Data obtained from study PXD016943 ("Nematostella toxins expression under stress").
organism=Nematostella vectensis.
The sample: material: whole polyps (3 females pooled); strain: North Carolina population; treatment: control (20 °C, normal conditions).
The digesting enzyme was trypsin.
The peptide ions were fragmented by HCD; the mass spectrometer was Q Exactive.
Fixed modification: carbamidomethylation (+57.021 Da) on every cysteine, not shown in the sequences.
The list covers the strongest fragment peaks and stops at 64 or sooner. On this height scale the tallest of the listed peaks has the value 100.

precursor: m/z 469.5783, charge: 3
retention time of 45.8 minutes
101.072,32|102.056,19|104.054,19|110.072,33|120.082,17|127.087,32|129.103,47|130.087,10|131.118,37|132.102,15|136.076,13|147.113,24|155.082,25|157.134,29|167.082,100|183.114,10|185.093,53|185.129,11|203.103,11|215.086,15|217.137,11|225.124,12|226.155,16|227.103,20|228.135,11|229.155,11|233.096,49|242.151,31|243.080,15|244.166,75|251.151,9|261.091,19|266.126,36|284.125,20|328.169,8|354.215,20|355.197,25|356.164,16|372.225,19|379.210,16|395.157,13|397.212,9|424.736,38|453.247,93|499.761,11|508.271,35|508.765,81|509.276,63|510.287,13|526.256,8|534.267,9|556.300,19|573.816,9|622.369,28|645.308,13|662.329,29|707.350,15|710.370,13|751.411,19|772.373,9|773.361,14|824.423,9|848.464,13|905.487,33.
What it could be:
* EMLQGPELHQPK - near certain
Theoretical neutral mass: 1405.7024 Da
Precursor error: +7.6 ppm
Matched intensity: 62%
Protein: Multifunctional fusion protein (NEMVEDRAFT_v1g186547, A7S7A5)
Taxon: Nematostella vectensis
Neutral mass: 1405.713 Da
Order not fixed by the main ion series: E1-M2, L3-Q4, L8-H9
Fragment ions: {"imm Q": 101.072, "a1": 102.056, "imm M": 104.054, "imm H": 110.072, "internal GP-28": 127.087, "y1-18": 129.103, "y1-17": 130.087, "y1": 147.113, "internal GP": 155.082, "y2-18": 226.155, "internal PE": 227.103, "a2": 233.096, "internal LQ": 242.151, "b2-18": 243.080, "y2": 244.166, "internal LH": 251.151, "b2": 261.091, "internal HQ": 266.126, "internal GPE": 284.125, "y3-18": 354.215, "y3-17": 355.197, "b3-18": 356.164, "y3": 372.225, "internal LHQ": 379.210, "internal GPEL": 397.212, "y7^2": 424.736, "y8^2": 453.247, "y9-18^2": 508.271, "y9-17^2": 508.765, "y10^2": 573.816, "y5": 622.369, "y6": 751.411, "y7": 848.464, "y8": 905.487}